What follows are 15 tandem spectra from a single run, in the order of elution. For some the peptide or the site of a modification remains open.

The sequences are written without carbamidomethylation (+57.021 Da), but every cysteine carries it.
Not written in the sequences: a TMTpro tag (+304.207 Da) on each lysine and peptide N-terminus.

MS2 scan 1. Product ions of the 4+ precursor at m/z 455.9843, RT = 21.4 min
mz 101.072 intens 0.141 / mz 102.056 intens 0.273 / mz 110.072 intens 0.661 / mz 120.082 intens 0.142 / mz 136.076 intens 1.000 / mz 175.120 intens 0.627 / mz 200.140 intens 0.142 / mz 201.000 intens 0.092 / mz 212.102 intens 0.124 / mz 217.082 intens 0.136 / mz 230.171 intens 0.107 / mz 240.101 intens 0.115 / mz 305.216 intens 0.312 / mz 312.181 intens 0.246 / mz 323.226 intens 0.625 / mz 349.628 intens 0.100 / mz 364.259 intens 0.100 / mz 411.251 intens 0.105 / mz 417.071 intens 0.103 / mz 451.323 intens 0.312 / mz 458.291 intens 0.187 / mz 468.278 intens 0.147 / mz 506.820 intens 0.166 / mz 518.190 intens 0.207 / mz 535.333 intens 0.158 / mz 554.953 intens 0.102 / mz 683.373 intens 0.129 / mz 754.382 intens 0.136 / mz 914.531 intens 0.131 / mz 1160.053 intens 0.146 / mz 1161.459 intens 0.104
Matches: no reliable match

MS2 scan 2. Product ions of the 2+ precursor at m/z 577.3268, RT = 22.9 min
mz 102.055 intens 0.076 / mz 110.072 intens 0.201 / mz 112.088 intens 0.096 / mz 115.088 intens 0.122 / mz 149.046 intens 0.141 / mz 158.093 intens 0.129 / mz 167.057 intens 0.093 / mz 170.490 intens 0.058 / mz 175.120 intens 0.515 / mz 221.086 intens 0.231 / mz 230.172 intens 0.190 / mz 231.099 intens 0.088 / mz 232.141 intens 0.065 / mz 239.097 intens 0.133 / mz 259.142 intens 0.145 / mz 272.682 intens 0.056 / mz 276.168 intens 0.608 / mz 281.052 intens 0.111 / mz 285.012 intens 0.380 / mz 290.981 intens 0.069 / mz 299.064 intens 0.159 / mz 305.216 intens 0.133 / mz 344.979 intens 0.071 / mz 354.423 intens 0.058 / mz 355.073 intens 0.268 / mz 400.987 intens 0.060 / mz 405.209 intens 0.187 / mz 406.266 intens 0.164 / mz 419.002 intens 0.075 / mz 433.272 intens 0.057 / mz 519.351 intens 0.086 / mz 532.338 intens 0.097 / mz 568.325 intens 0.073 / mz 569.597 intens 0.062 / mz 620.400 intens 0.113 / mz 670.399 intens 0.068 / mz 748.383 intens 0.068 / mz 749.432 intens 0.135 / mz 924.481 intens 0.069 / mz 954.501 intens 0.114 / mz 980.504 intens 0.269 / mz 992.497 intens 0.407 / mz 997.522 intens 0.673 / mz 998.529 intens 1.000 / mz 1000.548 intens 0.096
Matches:
1. TLTEETR (confidence 0.85)
Ions assigned: 102.055 immonium E; 112.088 immonium R-17; 158.093 y1-17; 175.120 y1; 259.142 y2-17; 276.168 y2; 305.216 intact tag; 405.209 y3; 406.266 b1; 519.351 b2; 568.325 precursor-18^2; 620.400 b3; 748.383 y6; 749.432 b4

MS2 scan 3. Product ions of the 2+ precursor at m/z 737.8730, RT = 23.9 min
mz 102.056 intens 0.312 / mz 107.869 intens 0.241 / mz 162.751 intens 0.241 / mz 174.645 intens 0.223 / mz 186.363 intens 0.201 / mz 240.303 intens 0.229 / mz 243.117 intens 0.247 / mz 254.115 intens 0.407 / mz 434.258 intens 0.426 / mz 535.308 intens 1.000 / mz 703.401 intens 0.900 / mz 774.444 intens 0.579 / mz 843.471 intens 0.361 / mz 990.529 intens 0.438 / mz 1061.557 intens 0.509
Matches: no confident match

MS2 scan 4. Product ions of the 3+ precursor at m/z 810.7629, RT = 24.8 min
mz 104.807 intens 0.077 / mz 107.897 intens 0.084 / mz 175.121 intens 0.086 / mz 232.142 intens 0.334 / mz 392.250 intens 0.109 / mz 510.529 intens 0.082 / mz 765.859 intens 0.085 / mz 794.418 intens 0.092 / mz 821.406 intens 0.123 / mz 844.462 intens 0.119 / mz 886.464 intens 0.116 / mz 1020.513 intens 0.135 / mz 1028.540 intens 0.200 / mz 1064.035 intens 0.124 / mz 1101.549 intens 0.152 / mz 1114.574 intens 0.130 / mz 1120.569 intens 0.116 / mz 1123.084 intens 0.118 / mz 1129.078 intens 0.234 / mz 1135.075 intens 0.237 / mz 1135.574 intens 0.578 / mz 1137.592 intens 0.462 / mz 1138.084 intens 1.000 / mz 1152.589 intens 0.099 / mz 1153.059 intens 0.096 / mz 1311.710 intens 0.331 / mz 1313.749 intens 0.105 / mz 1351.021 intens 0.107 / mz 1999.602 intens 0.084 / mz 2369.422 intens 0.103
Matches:
1. SGGGSGGGAARPVSPSPSVLSEGR (confidence 0.90)
Ions assigned: 175.121 y1; 232.142 y2; 392.250 b1; 821.406 b8; 844.462 y8; 1028.540 y10; 1311.710 y13

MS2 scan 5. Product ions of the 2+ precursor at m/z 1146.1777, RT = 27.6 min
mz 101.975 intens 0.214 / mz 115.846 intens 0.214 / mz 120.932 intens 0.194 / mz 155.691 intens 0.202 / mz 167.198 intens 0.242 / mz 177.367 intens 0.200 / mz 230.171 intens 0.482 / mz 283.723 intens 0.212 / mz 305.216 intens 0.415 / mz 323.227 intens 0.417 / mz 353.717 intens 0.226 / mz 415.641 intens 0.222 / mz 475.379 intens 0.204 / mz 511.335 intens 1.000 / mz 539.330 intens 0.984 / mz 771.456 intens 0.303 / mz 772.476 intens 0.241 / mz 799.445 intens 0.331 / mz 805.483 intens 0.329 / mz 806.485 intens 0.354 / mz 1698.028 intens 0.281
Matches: unknown

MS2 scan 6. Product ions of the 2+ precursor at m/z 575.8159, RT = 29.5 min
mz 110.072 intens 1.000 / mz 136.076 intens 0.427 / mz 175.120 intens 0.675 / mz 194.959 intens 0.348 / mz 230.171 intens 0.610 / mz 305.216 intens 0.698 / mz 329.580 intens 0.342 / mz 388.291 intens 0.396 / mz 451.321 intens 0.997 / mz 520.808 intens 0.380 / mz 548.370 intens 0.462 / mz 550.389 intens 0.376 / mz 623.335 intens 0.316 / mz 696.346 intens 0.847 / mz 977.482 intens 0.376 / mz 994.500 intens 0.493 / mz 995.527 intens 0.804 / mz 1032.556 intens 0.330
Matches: unidentified

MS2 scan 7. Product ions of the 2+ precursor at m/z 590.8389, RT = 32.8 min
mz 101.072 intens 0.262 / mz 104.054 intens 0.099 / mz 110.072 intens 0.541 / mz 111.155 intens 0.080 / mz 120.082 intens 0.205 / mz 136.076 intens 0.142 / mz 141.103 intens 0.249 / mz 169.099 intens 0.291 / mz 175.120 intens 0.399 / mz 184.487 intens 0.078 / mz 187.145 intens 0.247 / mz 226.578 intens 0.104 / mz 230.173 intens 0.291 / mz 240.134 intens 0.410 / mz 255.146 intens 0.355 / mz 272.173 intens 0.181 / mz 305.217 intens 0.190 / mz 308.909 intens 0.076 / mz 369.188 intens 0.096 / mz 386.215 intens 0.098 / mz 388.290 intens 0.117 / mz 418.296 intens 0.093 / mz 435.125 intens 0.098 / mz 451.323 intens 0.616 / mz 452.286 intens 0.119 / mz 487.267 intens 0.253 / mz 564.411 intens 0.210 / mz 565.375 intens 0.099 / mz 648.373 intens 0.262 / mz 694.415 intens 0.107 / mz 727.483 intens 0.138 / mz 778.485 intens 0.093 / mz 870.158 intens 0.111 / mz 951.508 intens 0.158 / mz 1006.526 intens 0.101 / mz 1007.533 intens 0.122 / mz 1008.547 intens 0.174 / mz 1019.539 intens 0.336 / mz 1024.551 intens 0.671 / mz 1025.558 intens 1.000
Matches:
1. FLETNPR (confidence 0.85)
Ions assigned: 120.082 immonium F; 175.120 y1; 255.146 y2-17; 272.173 y2; 305.217 intact tag; 369.188 y3-17; 386.215 y3; 452.286 b1; 487.267 y4; 565.375 b2; 694.415 b3

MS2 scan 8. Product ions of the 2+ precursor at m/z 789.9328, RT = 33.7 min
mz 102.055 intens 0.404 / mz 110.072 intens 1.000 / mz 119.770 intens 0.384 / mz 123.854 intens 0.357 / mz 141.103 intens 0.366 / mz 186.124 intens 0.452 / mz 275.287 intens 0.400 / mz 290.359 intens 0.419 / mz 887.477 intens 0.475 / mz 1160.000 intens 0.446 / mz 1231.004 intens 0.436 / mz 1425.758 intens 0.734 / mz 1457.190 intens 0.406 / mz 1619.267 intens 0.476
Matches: none found

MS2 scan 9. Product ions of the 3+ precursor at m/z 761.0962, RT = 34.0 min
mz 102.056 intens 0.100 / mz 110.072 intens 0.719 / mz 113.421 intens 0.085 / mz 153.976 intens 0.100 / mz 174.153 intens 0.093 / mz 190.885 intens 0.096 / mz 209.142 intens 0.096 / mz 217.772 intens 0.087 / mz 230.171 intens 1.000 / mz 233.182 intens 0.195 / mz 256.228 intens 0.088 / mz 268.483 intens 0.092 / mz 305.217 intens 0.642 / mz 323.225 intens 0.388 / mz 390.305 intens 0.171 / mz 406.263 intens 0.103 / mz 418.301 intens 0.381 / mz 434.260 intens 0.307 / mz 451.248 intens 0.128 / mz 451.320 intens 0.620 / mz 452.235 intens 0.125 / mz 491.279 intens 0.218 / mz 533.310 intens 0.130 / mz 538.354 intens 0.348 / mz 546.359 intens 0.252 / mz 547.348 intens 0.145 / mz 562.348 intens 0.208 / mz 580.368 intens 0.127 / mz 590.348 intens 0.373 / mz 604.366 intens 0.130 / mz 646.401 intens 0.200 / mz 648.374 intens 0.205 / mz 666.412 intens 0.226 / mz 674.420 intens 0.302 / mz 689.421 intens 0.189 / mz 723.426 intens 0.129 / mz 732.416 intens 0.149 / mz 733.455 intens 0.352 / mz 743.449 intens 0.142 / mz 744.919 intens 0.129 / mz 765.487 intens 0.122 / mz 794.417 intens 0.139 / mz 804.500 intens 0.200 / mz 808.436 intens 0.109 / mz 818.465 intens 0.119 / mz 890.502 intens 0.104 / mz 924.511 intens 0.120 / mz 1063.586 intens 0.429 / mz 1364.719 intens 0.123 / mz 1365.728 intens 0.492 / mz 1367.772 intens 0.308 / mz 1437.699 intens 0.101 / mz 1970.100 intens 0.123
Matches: no reliable match

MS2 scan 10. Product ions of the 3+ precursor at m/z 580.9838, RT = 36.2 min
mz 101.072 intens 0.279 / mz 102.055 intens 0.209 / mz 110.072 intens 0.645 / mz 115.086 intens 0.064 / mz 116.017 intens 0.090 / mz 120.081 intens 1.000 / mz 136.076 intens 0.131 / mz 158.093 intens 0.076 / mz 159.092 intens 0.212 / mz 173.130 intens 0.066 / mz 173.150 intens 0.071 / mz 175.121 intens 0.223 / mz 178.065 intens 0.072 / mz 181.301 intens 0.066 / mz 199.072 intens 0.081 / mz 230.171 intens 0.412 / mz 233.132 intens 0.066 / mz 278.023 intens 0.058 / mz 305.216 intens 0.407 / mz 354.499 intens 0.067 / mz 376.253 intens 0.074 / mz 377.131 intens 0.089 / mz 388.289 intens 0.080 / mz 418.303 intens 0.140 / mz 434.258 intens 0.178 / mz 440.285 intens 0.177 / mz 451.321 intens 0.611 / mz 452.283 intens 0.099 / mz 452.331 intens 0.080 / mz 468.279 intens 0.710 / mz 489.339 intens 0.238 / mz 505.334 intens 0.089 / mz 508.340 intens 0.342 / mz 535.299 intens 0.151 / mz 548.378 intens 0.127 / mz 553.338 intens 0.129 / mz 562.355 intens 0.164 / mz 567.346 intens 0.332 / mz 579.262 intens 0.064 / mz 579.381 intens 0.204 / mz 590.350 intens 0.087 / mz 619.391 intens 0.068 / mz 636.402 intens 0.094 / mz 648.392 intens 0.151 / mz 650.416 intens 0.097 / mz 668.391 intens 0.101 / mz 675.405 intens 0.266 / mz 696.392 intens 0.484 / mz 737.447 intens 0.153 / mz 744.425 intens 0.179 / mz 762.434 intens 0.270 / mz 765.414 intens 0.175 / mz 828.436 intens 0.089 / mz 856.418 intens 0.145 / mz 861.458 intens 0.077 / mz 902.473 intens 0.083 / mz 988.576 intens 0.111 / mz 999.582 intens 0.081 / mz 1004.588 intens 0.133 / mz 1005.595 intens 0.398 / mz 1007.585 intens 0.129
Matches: no peptide assigned

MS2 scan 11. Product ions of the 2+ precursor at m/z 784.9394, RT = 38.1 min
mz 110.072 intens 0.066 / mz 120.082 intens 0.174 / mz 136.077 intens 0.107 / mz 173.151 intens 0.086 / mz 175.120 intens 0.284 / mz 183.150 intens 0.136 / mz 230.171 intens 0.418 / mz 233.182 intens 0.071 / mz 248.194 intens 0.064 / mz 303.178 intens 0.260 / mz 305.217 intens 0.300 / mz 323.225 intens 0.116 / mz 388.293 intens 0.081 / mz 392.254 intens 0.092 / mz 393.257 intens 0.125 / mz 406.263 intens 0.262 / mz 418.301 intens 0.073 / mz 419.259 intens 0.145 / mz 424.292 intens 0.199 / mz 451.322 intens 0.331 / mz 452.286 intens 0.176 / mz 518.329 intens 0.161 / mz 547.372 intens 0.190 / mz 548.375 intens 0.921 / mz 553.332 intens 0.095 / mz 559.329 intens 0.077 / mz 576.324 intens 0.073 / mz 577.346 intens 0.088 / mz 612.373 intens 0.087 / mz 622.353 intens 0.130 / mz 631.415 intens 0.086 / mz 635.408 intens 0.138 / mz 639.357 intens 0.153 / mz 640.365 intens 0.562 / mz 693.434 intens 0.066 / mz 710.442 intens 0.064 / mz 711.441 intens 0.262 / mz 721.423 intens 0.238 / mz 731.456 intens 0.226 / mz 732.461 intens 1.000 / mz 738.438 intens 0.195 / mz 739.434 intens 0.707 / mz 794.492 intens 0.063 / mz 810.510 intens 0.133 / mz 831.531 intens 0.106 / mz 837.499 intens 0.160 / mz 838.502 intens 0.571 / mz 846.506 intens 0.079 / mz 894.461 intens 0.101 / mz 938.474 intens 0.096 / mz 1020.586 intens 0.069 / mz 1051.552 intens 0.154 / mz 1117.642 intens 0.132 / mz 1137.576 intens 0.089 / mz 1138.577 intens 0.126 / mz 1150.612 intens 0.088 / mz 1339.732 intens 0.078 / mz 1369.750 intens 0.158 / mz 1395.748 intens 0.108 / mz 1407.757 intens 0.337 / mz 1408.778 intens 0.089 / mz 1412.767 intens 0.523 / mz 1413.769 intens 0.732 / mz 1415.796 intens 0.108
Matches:
1. NVINTFTQTAR (confidence 0.55)
Ions assigned: 120.082 immonium F; 175.120 y1; 305.217 intact tag; 419.259 b1; 518.329 b2; 631.415 b3; 846.506 b5; 938.474 y8; 1051.552 y9; 1150.612 y10

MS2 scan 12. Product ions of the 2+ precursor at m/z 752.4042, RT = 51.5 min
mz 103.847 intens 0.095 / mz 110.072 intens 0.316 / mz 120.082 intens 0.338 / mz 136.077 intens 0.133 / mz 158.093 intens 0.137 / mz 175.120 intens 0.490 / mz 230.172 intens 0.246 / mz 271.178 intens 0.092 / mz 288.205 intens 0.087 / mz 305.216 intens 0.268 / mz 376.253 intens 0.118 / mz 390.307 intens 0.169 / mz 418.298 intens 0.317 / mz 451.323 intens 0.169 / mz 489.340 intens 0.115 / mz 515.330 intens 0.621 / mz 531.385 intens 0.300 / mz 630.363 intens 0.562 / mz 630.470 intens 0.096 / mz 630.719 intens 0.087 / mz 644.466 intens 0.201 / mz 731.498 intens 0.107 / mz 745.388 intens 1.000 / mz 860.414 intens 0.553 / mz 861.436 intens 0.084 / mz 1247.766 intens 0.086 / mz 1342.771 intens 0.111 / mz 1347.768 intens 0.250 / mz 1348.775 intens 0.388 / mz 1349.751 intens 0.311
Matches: unassigned

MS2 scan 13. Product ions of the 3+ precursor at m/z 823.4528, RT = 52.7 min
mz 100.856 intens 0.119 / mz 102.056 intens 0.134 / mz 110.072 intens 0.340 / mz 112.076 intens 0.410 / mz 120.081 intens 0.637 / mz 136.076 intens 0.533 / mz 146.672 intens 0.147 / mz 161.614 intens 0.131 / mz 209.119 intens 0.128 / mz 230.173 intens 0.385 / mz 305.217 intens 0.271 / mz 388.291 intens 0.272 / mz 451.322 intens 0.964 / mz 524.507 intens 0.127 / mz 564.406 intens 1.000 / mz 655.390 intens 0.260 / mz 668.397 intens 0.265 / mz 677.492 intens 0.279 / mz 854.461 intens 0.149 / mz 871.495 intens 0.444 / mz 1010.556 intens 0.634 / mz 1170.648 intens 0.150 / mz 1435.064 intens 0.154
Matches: none found

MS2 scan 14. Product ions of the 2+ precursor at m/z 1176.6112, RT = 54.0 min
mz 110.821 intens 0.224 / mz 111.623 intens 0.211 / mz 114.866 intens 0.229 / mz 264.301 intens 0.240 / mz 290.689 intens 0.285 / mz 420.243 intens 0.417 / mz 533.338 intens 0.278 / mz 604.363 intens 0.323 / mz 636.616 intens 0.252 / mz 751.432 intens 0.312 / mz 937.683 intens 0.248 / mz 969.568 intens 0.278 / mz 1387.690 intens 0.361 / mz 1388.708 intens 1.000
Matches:
1. DLAFVDPDDCTPLLTVTR (confidence 0.60)
Ions assigned: 420.243 b1; 604.363 b3; 751.432 b4; 1387.690 y12

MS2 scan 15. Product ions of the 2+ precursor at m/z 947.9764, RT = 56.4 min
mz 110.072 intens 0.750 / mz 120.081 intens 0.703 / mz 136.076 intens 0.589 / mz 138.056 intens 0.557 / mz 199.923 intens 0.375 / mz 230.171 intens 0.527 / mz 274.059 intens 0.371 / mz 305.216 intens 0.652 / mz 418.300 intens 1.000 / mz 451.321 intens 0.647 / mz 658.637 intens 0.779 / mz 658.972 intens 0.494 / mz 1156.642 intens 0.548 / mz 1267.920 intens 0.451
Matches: no peptide assigned

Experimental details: Species: Mus musculus. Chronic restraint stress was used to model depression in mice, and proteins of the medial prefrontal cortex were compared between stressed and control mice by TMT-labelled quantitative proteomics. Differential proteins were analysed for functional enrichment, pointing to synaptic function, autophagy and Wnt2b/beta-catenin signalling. Conditions of this sample: material: medial prefrontal cortex. The peptides result from digestion with trypsin. Mass spectrometer: Orbitrap Fusion Lumos.